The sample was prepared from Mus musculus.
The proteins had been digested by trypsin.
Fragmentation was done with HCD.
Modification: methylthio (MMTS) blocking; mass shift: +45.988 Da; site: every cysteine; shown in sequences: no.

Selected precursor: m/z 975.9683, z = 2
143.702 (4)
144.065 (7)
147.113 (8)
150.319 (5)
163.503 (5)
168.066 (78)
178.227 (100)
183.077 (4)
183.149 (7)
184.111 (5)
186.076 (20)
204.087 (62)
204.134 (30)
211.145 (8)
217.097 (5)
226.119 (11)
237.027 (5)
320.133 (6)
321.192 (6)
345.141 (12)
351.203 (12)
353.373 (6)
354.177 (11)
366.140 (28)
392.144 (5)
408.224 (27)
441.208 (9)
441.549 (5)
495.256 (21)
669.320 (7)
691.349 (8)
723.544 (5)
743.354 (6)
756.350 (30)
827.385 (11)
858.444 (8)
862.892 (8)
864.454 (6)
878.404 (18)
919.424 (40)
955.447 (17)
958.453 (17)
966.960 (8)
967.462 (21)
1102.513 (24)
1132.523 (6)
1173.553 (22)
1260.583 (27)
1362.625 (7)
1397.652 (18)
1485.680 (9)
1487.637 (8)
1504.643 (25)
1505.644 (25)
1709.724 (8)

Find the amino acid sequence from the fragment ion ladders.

The precursor at m/z 975.9683 with charge 2+ has a neutral mass of 1949.922 Da.

y-ion ladder, read starting at the C-terminus, from H2O plus a proton (19.018):
y1 147.113: +128.095 = K
y2 204.134: +57.021 = G
y3 351.203: +147.069 = F
y4 408.224: +57.021 = G
y5 495.256: +87.032 = S
y7 669.320: +174.064 = a gap consistent with S + S
y8 756.350: +87.030 = S
y9 827.385: +71.035 = A
y 955.447: +128.062 = a gap (could be Q, or A + G, in either order)
y 1102.513: +147.066 = F
y 1173.553: +71.040 = A
y 1260.583: +87.030 = S
y 1397.652: +137.069 = H
The last y ion falls 553.28 short of MH+, which corresponds to residues not identified by this step

b-ion series, N-terminus onward, starting at 1.007 (a proton):
b2 211.145: +210.138 = a gap (could be L/I + P, in either order)
b 691.349: +480.204 = residues not identified by this step

From b 211.145, y 1397.652 and the neutral mass: 343.14 = residues not identified by this step

What the steps support is <gap 210.138><gap 343.14>HSAF<gap 128.062>AS<gap 174.064>SGFGK; they leave the rest open.

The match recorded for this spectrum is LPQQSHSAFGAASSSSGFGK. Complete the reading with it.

The gap of 210.138 is LP, calculated 210.137.
The gap of 343.14 is QQS, calculated 343.149.
The gap of 128.062 is GA, calculated 128.059.
The gap of 174.064 is SS, calculated 174.064.
Total: 1949.923 Da calculated, 1949.922 Da from the precursor.

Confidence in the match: 99%
Peak labels: 147.113: y1+, 183.149: a2+, 204.134: y2+, 211.145: b2+, 321.192: b3-H2O+, 351.203: y3+, 354.177: int PQQ, 408.224: y4+, 441.208: y10-NH3++, 495.256: y5+, 669.320: y7+, 691.349: b6+, 756.350: y8+, 827.385: y9+, 919.424: y19++, 955.447: y11+, 966.960: precursor-H2O++, 967.462: precursor-NH3++, 1102.513: y12+, 1173.553: y13+, 1260.583: y14+, 1397.652: y15+